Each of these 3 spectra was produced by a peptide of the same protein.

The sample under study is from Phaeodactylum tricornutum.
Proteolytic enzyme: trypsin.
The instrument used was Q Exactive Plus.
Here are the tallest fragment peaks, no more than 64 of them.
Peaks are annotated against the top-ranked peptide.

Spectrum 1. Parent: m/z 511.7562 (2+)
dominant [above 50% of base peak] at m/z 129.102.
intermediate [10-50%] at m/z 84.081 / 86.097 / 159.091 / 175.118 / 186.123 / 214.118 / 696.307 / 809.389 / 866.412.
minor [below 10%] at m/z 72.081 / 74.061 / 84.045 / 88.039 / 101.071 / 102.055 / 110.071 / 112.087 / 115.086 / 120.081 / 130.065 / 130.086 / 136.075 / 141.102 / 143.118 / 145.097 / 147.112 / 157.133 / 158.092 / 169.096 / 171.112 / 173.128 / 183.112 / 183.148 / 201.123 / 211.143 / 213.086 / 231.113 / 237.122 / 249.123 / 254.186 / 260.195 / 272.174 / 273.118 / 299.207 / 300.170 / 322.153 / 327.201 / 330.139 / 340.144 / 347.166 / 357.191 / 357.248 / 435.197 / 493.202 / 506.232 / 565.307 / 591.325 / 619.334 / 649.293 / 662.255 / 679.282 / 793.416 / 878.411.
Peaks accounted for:
ion	m/z
y1	175.118
y3	347.166
y5	696.307
y6	809.389
y7	866.412
b2	214.118
b3	327.201
y1-NH3	158.092
y2-NH3	273.118
y3-NH3	330.139
y4-NH3	493.202
y5-NH3	679.282
y5-NH3^2	340.144
a1	129.102
a2	186.123
a3	299.207
int GI-CO	143.118
int GI	171.112
int IW-CO	272.174
int IW	300.170
int GIW	357.191
V immonium	72.081
L/I immonium	86.097
D immonium	88.039
R-NH3 immonium	112.087
Y immonium	136.075
W immonium	159.091
Sequence: [+57.0215]-VGIWYGDR
Conf.: probable
Could also be: none

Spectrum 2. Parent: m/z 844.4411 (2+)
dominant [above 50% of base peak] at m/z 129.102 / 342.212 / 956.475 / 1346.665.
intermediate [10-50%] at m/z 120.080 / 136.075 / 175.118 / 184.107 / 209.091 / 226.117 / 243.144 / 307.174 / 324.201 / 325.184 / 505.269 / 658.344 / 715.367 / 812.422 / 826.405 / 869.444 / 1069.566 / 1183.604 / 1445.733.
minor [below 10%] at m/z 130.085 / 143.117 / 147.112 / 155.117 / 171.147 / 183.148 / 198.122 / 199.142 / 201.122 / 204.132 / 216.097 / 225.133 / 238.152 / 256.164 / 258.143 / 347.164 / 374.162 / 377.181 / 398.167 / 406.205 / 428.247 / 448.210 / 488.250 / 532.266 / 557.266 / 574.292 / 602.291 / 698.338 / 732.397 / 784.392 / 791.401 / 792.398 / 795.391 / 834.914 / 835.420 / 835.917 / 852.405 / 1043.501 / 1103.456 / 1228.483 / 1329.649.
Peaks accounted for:
ion	m/z
y1	175.118
y2	347.164
y3	448.210
y5	658.344
y6	715.367
y7	812.422
y8	869.444
y9	956.475
y10	1069.566
y11	1183.604
y12	1346.665
y13	1445.733
b2	243.144
b3	342.212
b4	505.269
b6	732.397
y6-NH3	698.338
y7-NH3	795.391
y8-NH3	852.405
y12-NH3	1329.649
b2-H2O	225.133
b2-NH3	226.117
b3-H2O	324.201
b3-NH3	325.184
b4-NH3	488.250
b5-NH3	602.291
precursor-H2O^2	835.420
precursor-NH3^2	835.917
int LS	201.122
int LSG	258.143
int VYN	377.181
Y immonium	136.075
Sequence: NKVYNLSGPGPITD[+57.0215]R
Conf.: probable
Could also be: none

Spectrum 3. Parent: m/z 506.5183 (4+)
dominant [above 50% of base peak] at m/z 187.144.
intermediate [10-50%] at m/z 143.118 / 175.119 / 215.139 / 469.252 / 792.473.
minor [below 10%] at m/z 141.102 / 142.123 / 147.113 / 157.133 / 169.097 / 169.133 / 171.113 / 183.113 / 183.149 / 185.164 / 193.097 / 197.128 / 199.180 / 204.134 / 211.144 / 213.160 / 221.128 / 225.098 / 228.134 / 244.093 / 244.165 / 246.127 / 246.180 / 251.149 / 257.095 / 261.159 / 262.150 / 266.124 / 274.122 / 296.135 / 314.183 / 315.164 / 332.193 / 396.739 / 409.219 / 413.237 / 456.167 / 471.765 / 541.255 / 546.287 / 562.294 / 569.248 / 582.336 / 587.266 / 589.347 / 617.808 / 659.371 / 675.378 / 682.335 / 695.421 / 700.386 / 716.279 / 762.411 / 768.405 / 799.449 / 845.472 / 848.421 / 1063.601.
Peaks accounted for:
ion	m/z
y1	147.113
y2	204.134
y3	332.193
y4	469.252
y5	582.336
y6	695.421
y7	792.473
y7^2	396.739
y14^2	768.405
y15^2	848.421
b2	215.139
y3-H2O	314.183
y3-NH3	315.164
b2-H2O	197.128
a2	187.144
int PL-CO	183.149
int PL	211.144
int SH	225.098
int LC[+57.0215]-CO	246.127
int HL	251.149
int HQ	266.124
int LC[+57.0215]	274.122
int ASH	296.135
int ASHL	409.219
int C[+57.0215]ASH	456.167
int PLIHQ	589.347
Sequence: TILC[+57.0215]ASHLM[+15.9949]STPLIHQGK
Conf.: probable
Could also be: TILC[+57.0215]ASH[+15.9949]LMSTPLIHQGK, unlikely
The doubt is over which residue is modified.

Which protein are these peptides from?
NAD(P)-binding domain-containing protein (PTTT1_LOCUS31397, A0A8J9SAC1).

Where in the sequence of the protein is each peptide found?
VGIWYGDR (57-64), TILCASHLMSTPLIHQGK (182-199), NKVYNLSGPGPITDR (240-254).

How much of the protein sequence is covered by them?
Covered: 41 of 345 residues = 12%.